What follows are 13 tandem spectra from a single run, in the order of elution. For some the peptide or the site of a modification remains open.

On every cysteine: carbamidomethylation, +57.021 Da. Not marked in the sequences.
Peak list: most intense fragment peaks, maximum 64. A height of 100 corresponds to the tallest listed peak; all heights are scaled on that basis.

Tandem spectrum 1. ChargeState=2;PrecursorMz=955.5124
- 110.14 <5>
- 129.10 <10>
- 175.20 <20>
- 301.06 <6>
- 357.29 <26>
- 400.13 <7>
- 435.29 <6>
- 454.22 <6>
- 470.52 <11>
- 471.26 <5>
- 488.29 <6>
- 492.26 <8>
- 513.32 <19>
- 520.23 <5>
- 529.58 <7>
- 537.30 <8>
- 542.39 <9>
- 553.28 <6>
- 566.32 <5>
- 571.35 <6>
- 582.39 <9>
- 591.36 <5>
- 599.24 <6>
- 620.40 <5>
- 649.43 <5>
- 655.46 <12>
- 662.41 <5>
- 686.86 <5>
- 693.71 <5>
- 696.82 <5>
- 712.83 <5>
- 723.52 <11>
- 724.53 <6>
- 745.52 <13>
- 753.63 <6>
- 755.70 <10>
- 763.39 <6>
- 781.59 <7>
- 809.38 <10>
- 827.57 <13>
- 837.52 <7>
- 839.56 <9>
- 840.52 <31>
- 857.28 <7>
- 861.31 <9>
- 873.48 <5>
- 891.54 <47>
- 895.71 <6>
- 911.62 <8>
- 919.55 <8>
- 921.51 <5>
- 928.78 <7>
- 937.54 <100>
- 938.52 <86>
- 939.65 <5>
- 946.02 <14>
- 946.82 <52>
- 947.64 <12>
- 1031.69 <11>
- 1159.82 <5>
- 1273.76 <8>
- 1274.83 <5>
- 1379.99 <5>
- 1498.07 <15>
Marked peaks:
  175.20 y1
  513.32 y4
  946.02 parent-H2O^2+
  723.52 y6
  1031.69 y9
  755.70 y13^2+
  861.31 b8-NH3
  1273.76 y11
  537.30 b5
  400.13 b4
  837.52 y7
  724.53 y6 M+1
  1274.83 y11 M+1
  520.23 b5-NH3
  1159.82 y10
  686.86 y12^2+
  110.14 Imm-H
Call: QGVDHVNKGHNPIPLQR isolated at M+1 (very strong, 99%)
Matched intensity: 19%; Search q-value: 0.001; Protein match: Chaperonin cpn60, putative (TGME49_240600, A0A125YM67)

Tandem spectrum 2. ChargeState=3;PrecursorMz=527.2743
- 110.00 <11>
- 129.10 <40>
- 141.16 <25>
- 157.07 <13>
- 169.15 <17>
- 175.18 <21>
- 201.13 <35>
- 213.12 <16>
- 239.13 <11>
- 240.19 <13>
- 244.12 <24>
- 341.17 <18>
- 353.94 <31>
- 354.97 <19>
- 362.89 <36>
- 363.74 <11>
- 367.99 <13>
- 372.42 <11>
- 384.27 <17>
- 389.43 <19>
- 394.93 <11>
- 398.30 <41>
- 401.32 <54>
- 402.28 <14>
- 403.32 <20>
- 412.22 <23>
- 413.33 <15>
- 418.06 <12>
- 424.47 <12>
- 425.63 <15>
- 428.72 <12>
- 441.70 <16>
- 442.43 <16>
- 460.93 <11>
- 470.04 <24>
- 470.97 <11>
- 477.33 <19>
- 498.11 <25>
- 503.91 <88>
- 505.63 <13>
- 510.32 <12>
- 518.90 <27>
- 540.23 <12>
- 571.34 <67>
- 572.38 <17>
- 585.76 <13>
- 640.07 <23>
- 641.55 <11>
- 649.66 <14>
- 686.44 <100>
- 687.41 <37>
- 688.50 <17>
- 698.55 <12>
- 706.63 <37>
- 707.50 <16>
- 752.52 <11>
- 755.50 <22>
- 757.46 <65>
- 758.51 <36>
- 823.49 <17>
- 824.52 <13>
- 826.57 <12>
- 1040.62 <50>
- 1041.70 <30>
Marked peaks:
  686.44 y6
  503.91 y14^3+
  571.34 y5
  757.46 y7
  401.32 y3
  1040.62 y10
  706.63 y13^2+
  687.41 y6 M+1
  362.89 b7^2+
  758.51 y7 M+1
  201.13 y3^2+
  353.94 b7-H2O^2+
  1041.70 y10 M+1
  141.16 a2
  640.07 y12-H2O^2+
  412.22 b4
  175.18 y1
  403.32 b8-H2O^2+
  169.15 b2
  823.49 b8
  572.38 y5 M+1
  384.27 y3-NH3 or a4
  402.28 y3 M+1
  505.63 b10^2+
  428.72 y8^2+
Call: APDQKPSVAN[Deamidated]GLPER (very strong, 98%)
Matched intensity: 58%; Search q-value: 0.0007; Protein match: Alveolin domain containing intermediate filament IMC7 (IMC7, S8GJM7)

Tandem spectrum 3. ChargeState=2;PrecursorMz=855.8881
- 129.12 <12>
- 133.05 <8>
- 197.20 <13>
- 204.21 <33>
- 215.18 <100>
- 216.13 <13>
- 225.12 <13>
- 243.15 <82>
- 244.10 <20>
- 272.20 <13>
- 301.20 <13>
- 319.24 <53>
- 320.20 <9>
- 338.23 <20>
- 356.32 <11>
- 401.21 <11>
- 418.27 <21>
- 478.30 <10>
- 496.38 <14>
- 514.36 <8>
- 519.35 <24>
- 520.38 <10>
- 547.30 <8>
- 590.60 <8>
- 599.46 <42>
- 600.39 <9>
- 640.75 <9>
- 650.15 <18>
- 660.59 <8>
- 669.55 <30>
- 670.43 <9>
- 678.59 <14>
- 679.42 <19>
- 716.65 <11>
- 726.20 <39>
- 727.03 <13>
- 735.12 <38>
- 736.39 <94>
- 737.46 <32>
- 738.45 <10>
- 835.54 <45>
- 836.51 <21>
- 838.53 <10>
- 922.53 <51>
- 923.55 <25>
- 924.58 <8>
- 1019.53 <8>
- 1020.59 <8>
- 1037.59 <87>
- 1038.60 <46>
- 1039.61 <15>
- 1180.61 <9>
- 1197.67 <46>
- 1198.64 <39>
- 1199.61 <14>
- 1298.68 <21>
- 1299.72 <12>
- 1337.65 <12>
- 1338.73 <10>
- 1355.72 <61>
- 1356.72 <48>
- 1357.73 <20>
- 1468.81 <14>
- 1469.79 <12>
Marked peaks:
  215.18 a2
  736.39 y7
  1037.59 y10
  243.15 b2
  1355.72 y13
  319.24 y3
  922.53 y9
  1356.72 y13 M+1
  1038.60 y10 M+1
  1197.67 y11
  835.54 y8
  599.46 y11^2+
  1198.64 y11 M+1
  735.12 y14^2+
  204.21 y2
  737.46 y7 M+1
  669.55 y13-H2O^2+
  923.55 y9 M+1
  519.35 y5
  836.51 y8 M+1
  1298.68 y12
  418.27 y4
  338.23 b3-H2O
  679.42 y6
  650.15 y12^2+
  678.59 y13^2+
  496.38 b5-H2O
  1468.81 y14
  225.12 b2-H2O
  301.20 y3-H2O
  1469.79 y14 M+1
  1299.72 y12 M+1
  1337.65 y13-H2O
  129.12 y1-H2O
  401.21 y4-NH3
  356.32 b3
  1338.73 y13-H2O M+1
  520.38 y5 M+1
  1180.61 y11-NH3
  1020.59 y10-NH3
  514.36 b5
  1019.53 y10-H2O
Call: EILGTCN[Deamidated]SVGCTVDGK (strong, 95%)
Matched intensity: 82%; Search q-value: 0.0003; Protein match: Ribosomal protein RPL12 (RPL12, A0A125YT49)

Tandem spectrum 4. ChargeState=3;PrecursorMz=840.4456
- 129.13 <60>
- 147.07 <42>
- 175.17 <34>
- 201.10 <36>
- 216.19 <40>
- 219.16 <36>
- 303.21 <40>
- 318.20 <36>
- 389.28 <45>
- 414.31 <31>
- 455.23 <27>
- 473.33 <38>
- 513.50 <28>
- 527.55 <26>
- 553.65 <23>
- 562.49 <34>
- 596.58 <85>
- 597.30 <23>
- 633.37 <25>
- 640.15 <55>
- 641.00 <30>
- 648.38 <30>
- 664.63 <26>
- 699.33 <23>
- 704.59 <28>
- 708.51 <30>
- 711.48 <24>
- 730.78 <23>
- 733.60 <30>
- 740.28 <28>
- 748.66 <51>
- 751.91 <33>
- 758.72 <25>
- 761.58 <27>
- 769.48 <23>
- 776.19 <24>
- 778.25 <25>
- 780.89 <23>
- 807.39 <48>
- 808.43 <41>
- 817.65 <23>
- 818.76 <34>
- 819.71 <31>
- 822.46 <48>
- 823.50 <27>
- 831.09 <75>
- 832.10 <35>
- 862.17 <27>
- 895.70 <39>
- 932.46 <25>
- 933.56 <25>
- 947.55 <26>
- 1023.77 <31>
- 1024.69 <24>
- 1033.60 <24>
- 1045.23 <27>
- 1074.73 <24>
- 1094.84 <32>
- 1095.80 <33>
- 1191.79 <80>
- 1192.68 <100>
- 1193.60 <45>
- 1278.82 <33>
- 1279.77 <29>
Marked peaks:
  596.58 y12^2+
  1191.79 y12
  129.13 y1-H2O
  640.15 y13^2+
  748.66 y7 or b15^2+
  147.07 y1
  216.19 b2
  895.70 y8
  562.49 y5
  1278.82 y13
  1094.84 y11
  1023.77 y10
  1279.77 y13 M+1
  664.63 b13^2+
  633.37 y6
  1024.69 y10 M+1
  730.78 y22^3+
Call: SKNPEIVNTASVSPAGAFDASSKLK isolated at M+1 (very strong, 98%)
Matched intensity: 31%; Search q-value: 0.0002; Protein match: Eukaryotic porin protein (TGME49_263300, A0A125YUK0)

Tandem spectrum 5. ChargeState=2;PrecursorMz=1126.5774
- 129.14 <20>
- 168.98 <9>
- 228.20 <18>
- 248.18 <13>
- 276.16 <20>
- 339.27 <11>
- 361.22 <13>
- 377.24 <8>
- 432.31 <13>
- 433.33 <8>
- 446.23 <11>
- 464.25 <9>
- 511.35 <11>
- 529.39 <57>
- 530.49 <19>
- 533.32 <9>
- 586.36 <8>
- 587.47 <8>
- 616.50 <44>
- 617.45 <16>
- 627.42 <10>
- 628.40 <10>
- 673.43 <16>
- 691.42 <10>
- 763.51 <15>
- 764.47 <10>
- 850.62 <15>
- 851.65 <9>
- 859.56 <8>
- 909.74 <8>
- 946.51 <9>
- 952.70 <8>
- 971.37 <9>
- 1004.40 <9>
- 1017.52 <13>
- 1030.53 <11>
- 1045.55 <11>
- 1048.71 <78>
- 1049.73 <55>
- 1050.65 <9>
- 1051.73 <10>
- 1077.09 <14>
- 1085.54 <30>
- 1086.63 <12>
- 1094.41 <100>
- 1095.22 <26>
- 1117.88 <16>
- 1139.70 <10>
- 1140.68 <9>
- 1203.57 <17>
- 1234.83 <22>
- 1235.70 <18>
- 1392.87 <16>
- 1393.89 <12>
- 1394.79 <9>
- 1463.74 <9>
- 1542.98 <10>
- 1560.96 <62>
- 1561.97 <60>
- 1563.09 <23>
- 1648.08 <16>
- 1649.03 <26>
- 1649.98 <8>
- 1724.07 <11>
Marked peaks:
  1048.71 y10
  1560.96 y15
  1561.97 y15 M+1
  529.39 y5
  1049.73 y10 M+1
  616.50 y6
  1234.83 y11
  129.14 y1-H2O
  530.49 y5 M+1
  1235.70 y11 M+1
  228.20 b2
  1203.57 b11
  673.43 b6-H2O
  1392.87 y13
  617.45 y6 M+1
  1648.08 y16
  763.51 y7
  850.62 y8
  248.18 y2
  361.22 y3
  1017.52 b10
  432.31 y4
  1393.89 y13 M+1
  1542.98 y15-H2O
  691.42 b6
  1463.74 y14
  851.65 y8 M+1
  587.47 b5-NH3
  859.56 b8
  586.36 b5-H2O
Call: VKM[Oxidation]QTSPAGTWPTSFSPALTK isolated at M+1 (very strong, 99%)
Matched intensity: 58%; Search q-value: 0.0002; Protein match: Phosphate carrier, putative (TGME49_278990, A0A125YTR3)

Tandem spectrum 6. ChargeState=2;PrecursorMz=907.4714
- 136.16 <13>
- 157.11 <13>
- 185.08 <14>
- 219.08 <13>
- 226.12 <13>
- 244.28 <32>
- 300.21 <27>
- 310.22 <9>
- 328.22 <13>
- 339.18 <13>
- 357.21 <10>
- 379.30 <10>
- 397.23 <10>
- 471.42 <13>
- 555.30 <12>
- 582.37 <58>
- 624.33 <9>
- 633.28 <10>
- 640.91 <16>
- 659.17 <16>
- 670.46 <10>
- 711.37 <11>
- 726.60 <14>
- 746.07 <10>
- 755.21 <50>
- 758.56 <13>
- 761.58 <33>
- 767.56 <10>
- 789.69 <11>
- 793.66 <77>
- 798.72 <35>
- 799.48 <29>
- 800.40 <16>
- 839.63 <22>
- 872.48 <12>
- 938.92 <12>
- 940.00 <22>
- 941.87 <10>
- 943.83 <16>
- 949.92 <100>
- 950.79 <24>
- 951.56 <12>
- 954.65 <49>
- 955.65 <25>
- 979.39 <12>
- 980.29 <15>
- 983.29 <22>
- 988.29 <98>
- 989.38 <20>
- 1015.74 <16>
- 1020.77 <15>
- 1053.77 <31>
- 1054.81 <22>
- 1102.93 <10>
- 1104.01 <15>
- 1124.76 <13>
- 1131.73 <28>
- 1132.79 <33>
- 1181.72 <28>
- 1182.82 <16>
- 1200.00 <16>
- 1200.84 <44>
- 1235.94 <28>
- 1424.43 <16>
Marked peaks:
  582.37 y5
  755.21 y15^2+
  954.65 y9
  798.72 y16^2+
  761.58 b8
  244.28 y2
  1053.77 y10
  1181.72 y12
  955.65 y9 M+1
  839.63 y8
  1054.81 y10 M+1
  1182.82 y12 M+1
  1124.76 y11
  219.08 b2
  357.21 y3
  633.28 b6
Call: FASPTEGAVN[Deamidated]GSLPQLPK (very strong, 99%)
Matched intensity: 31%; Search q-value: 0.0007; Protein match: Oxidoreductase, 2OG-Fe(II) oxygenase family protein (TGME49_290920, S8G8I7)

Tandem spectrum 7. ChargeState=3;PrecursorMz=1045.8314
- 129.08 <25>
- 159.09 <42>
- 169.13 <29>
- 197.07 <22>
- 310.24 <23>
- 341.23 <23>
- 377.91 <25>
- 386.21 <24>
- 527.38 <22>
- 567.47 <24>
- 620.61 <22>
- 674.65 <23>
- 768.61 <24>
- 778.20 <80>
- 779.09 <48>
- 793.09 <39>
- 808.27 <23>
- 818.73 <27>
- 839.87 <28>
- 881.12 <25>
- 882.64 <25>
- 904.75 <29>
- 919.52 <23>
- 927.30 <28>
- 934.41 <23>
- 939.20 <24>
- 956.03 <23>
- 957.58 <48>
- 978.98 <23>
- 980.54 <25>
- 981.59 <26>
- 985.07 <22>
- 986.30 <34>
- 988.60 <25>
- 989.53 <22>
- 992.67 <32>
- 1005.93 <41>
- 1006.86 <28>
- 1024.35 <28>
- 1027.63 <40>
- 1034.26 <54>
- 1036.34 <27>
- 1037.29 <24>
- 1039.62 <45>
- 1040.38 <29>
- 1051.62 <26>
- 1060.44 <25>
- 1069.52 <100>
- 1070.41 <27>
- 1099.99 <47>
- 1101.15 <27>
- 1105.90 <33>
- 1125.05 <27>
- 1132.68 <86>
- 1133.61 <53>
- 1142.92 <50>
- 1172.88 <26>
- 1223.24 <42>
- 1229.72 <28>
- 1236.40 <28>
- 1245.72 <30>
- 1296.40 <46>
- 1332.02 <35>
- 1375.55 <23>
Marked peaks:
  1069.52 y22^2+
  1132.68 y11
  1133.61 y11 M+1
  1142.92 y23^2+
  957.58 b18-H2O^2+
  1296.40 y25^2+
  1039.62 parent-H2O^3+
  159.09 Imm-W
  1332.02 y26^2+
  129.08 y1-H2O
  980.54 b8-H2O
  386.21 b3
  1375.55 y27^2+
  808.27 y16^2+
  985.07 y20^2+
Call: QAWSAFCFPASGPLPADKAPPESSSVAACK isolated at M+1 (weak, 40%) / something else (weak, 60%)

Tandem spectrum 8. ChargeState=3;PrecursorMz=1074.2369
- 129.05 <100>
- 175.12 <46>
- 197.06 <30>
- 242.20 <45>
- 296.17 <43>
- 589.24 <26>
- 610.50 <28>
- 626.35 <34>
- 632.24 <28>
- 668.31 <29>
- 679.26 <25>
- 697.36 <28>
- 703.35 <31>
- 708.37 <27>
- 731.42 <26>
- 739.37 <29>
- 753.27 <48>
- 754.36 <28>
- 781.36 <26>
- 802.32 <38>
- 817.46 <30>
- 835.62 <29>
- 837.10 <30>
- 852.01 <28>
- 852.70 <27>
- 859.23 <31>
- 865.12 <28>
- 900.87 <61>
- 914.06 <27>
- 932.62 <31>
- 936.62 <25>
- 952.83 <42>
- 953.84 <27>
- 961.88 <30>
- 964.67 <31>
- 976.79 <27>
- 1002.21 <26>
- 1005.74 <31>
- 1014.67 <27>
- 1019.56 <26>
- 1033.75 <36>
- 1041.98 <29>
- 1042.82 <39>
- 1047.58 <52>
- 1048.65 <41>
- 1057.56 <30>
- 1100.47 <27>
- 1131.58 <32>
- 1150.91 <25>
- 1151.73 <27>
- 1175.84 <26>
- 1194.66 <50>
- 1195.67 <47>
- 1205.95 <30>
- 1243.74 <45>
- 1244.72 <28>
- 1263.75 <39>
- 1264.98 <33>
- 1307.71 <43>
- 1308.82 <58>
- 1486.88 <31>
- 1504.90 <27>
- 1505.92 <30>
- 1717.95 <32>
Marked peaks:
  900.87 b17^2+
  1047.58 y9
  1194.66 y10
  753.27 b14^2+
  1195.67 y10 M+1
  175.12 y1
  242.20 b2
  1307.71 y11
  1048.65 y9 M+1
  703.35 y6
  932.62 y8
  964.67 b9
  817.46 y7
  1205.95 b11
  1505.92 b14 M+1
  632.24 b12^2+
  1504.90 b14
  589.24 y5
  936.62 a9 or y25-H2O^3+
Call: LKPGVEKDPQLGELPVVILM[Oxidation]DDNNTELAR isolated at M+1 (strong, 95%)
Matched intensity: 33%; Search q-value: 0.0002; Protein match: Formin FRM1 (FRM1, S8F5G6)

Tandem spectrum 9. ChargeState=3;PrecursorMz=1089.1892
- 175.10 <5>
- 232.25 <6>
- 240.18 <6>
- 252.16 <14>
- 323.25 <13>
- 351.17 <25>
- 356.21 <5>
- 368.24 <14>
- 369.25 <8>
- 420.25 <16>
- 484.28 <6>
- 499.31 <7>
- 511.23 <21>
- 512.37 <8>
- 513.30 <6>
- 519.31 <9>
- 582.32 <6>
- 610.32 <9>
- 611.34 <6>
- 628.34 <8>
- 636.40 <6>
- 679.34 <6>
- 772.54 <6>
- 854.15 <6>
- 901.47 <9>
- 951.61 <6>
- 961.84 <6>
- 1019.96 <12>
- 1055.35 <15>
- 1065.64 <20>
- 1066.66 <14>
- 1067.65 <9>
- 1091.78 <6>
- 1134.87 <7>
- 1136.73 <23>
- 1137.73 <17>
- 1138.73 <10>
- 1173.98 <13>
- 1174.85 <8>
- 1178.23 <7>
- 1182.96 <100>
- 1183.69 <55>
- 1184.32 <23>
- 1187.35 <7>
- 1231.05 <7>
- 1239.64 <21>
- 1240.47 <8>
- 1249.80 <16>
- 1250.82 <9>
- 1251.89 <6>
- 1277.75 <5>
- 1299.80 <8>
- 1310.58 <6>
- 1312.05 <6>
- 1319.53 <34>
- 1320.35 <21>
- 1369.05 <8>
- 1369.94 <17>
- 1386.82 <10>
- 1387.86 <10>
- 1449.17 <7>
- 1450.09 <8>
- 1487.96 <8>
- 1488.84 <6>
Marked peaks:
  1182.96 y24^2+
  1319.53 y26^2+
  351.17 b4-H2O
  1136.73 y12
  511.23 b5-H2O
  1239.64 y25^2+
  1065.64 y11 or b20^2+
  1137.73 y12 M+1
  1249.80 y13
  1019.96 y20^2+
  1386.82 y14
  901.47 b8
  610.32 b6-H2O
  1250.82 y13 M+1
  1487.96 y15
  1369.05 y27^2+ or y14-H2O
  512.37 b5-H2O M+1
  628.34 b6
  1449.17 y28^2+
  1134.87 y23^2+
  951.61 y9
  636.40 y6
  1488.84 y15 M+1
  175.10 y1
Call: EPAACVCLPSAAATYSQ[Deamidated]THLAGGPFASGLGFR (moderate, 80%) / something else (very weak, 20%)

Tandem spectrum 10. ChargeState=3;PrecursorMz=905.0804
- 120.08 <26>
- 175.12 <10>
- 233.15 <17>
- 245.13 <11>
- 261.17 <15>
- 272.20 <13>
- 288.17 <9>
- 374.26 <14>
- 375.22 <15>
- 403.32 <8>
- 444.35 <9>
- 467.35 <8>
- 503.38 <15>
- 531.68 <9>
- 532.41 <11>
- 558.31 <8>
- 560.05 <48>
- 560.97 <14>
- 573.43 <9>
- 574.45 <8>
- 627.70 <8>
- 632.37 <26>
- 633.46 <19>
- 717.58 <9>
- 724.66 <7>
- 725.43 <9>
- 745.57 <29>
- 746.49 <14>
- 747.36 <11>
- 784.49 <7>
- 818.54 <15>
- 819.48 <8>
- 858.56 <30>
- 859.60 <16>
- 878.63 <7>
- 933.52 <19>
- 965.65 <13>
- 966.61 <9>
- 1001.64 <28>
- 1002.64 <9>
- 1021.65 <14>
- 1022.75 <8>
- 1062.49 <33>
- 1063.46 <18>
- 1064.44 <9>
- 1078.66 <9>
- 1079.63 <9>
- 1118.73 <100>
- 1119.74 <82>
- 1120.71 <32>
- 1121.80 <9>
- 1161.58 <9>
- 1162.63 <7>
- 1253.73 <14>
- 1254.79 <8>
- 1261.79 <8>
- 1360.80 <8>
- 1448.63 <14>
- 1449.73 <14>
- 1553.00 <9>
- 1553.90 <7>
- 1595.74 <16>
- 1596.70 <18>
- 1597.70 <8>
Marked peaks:
  1118.73 y9
  1119.74 y9 M+1
  560.05 y9^2+
  1062.49 b10
  858.56 y7
  745.57 y6
  632.37 y5 or a6
  120.08 Imm-F
  933.52 b9
  1596.70 b15 M+1
  1063.46 b10 M+1
  1595.74 b15
  859.60 y7 M+1
  818.54 b8
  503.38 y4
  375.22 y3
  374.26 b7^2+
  1021.65 y8
  1449.73 b14 M+1
  746.49 y6 M+1
  1448.63 b14
  272.20 b2
  175.12 y1
  1161.58 b11
  288.17 y2
  573.43 b5
  444.35 b4
  1022.75 y8 M+1
  467.35 b9^2+
  819.48 b8 M+1
  1162.63 b11 M+1
Call: RN[Deamidated]GDESSADEVDDGFPYLLEQSIR (very strong, 98%)
Matched intensity: 64%; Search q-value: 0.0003; Protein match: G protein gamma domain-containing protein (TGME49_252880, S8FDT0)

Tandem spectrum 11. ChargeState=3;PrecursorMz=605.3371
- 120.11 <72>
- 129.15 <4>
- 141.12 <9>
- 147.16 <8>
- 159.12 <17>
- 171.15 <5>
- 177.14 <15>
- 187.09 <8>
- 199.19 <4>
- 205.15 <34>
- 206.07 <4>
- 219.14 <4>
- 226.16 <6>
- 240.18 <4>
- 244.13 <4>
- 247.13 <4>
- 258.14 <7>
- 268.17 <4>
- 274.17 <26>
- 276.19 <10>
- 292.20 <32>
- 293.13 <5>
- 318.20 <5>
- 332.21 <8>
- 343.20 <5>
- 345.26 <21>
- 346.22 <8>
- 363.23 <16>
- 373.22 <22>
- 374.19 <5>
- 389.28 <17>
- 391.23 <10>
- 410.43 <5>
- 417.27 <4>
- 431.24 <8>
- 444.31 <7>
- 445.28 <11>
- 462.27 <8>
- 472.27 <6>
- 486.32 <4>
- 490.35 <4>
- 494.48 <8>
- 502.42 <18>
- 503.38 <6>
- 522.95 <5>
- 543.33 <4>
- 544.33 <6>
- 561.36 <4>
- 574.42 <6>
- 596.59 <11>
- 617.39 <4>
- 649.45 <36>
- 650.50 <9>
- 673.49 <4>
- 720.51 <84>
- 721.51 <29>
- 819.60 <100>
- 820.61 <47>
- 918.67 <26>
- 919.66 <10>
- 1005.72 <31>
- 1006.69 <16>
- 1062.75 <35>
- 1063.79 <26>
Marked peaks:
  819.60 y16-H2O^2+
  502.42 y4
  389.28 y3
  159.12 b2
  276.19 y2
  141.12 b2-H2O
  431.24 b6
  258.14 y2-H2O
  503.38 y4 M+1
  617.39 y5
Call: TGGTGGGKSRQPIN[Deamidated]IITR (moderate, 65%) / TGGTGGGKSRQPINIITR isolated at M+1 (very weak, 10%) / TGGTGGGKSRQ[Deamidated]PINIITR (very weak, 5%) / something else (very weak, 20%)
Protein match: Eukaryotic translation initiation factor 3 subunit 7, putative (TGME49_317720, A0A125YUR1)

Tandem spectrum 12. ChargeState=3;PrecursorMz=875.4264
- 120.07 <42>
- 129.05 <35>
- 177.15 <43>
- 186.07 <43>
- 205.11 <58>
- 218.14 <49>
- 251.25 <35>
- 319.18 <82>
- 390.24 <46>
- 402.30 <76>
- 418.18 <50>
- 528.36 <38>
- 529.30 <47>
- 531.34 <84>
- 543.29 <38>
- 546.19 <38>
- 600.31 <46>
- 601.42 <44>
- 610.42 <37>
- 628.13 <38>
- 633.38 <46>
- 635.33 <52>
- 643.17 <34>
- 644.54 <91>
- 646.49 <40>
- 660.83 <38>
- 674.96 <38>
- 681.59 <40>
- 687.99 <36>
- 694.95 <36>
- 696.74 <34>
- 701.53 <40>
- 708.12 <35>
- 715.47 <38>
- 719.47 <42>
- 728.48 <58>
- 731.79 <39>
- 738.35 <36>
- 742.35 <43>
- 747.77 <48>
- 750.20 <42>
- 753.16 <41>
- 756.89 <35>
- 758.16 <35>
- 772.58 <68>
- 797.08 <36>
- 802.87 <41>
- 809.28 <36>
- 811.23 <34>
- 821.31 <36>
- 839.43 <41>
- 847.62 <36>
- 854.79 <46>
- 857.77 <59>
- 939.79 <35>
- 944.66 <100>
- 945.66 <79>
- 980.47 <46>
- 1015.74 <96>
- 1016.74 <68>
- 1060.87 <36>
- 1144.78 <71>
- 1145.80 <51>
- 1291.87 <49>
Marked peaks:
  944.66 y9
  1015.74 y10
  644.54 y6
  531.34 y5
  319.18 b3
  402.30 y4
  1144.78 y11
  1016.74 y10 M+1
  772.58 y7
  205.11 b2
  1145.80 y11 M+1
  418.18 b4
  218.14 y2
  1291.87 y12
  633.38 b7
  177.15 a2
  120.07 Imm-F
  646.49 y12^2+
  546.19 b6
  939.79 y17^2+
Call: GFNVGASIVEDDQM[Oxidation]EAATQLEALAK isolated at M+1 (very strong, 99%)
Matched intensity: 41%; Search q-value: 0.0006; Protein match: Phosphoglycerate kinase (PGKII, S8FB50)

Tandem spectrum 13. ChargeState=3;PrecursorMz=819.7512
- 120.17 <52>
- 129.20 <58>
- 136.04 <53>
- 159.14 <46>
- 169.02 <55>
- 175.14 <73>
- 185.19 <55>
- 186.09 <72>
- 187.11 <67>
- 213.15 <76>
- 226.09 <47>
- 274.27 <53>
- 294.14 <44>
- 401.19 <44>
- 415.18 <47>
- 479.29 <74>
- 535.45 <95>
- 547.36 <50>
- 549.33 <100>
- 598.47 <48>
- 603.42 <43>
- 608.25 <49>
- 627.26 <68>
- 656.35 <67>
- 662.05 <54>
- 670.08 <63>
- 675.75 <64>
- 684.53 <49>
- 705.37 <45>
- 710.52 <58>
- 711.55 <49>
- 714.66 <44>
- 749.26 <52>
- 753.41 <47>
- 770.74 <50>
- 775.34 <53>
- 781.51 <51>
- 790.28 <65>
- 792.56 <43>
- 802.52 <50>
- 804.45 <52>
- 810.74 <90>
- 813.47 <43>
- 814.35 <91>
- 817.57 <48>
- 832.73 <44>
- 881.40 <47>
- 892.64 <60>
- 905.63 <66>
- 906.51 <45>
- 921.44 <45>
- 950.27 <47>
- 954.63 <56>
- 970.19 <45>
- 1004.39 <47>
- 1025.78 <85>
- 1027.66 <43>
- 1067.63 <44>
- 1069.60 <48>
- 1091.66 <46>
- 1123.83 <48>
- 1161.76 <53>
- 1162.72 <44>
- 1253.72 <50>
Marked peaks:
  479.29 y4
  905.63 y8
  129.20 y1-H2O
  185.19 b2
  802.52 y15^2+
  1004.39 y9
  1091.66 y10
  705.37 y6
  906.51 y8 M+1
  294.14 y2
  813.47 parent-H2O^3+
Call: LAPANGMPTGENVISVAELINAM[Oxidation]K isolated at M+1 (very weak, 15%) / ALVSVGEHAGVAASLSGTASAGETTGR isolated at M+1 (very weak, 15%) / something else (moderate, 70%)
The fragments do not clearly separate these candidates.

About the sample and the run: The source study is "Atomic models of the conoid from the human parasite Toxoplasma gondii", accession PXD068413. Sample species: Toxoplasma gondii. Digestion enzyme: trypsin. Source instrument: Orbitrap Eclipse. Fragments were measured at unit resolution, so match them within 0.5 m/z.